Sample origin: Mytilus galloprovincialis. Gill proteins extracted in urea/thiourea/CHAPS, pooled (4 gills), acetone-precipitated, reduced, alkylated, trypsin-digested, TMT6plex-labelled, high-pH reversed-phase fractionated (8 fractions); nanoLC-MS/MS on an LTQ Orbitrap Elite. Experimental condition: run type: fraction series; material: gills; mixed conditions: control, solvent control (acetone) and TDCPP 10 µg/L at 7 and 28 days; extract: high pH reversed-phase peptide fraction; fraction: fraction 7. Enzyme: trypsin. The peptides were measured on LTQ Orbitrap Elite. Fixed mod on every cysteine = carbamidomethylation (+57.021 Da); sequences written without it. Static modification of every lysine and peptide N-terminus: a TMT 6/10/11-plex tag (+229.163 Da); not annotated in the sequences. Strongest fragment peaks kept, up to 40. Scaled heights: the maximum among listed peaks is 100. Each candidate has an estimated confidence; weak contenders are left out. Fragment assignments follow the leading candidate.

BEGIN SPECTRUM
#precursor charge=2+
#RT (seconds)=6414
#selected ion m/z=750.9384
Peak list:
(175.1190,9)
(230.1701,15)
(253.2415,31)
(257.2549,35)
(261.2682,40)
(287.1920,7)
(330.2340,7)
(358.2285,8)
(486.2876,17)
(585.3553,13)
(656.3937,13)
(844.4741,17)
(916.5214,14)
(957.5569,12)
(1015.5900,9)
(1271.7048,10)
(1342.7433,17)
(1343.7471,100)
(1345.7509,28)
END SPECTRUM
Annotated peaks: y1+ +R (175.12); y8+ (916.52); y9+ +V (1015.59); b1+ +G (287.19); b2+ +A (358.23); b3+ +Q (486.29); b4+ +V (585.36); b5+ +A (656.39); b7+ +TS (844.47); b8+ +L (957.56); a2+ (330.23); tag ion (230.17)
Possible sequences: {"GAQVATSLLQQR": "99%"}
Molecular formula: C61[13C]4H114N19[15N]O20 | Precursor error: -0.0 ppm | Share of listed intensity explained: 35% | Cleavages seen: 8 of 11 | Source protein: V-type H+-transporting ATPase subunit H (MGAL_10B022895, A0A8B6BNK0) | Position in protein: 50-61 | Protein's organism: Mytilus galloprovincialis | Order not shown by the fragments: T6-S7, L9-Q11